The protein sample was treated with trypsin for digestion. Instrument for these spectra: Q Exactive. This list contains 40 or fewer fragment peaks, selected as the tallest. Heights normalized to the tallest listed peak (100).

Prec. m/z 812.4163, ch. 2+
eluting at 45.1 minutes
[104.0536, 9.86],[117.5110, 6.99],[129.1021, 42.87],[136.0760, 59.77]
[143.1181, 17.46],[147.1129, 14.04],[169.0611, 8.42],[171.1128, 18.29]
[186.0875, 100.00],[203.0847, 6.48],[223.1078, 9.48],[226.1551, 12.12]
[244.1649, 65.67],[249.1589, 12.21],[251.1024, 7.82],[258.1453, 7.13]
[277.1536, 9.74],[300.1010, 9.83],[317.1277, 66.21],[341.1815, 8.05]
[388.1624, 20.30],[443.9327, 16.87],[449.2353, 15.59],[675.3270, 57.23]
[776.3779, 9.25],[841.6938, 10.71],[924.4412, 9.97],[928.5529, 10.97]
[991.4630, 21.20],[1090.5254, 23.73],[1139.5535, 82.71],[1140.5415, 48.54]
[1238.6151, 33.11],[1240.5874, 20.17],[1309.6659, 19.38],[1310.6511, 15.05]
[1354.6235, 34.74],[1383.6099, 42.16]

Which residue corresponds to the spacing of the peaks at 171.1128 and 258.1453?
Measured gap 87.0325 versus residue mass 87.0320: a match to serine (S).

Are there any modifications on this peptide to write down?
No.

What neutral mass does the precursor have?
Result 1622.818 Da; calc: (m/z − 1.00728) × 2.

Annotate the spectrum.
- y1, 147.11
- y5, 449.24
- y7, 675.33
- y8, 776.38
- y10, 991.46
- y11, 1090.53
- b2, 171.11
- b3, 258.15
- y1-18, 129.10
- a2, 143.12
- immonium Y, 136.08

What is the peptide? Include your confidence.
GLSYLVTNTPESGSAK (very strong)

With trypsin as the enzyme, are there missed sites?
Missed cleavages: none.

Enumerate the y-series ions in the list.
y1, y5, y7, y8, y10 and y11.

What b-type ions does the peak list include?
b2 and b3.

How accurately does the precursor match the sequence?
The theoretical value, m/z 812.4149, yields a relative error of +1.8 ppm.